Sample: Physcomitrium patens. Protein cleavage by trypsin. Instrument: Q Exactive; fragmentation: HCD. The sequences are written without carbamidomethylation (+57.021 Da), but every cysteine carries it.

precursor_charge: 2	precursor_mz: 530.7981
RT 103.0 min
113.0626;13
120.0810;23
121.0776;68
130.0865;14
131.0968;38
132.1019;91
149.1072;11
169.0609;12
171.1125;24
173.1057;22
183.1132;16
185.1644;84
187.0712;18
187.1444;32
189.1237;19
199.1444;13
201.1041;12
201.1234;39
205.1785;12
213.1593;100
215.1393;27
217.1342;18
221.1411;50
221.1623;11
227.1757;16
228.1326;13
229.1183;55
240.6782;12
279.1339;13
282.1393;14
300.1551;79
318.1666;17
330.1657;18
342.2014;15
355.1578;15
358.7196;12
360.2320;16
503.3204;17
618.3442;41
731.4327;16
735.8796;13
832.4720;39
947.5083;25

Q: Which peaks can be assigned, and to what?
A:
ion	m/z
y1-NH3	130.09
a2	201.12
b2	229.12
b3	330.17
y5	503.32
y6	618.34
y7	731.43
y8	832.47
y9	947.51

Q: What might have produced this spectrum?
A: LDTIDGSIVK (99%)

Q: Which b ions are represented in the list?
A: b2 and b3.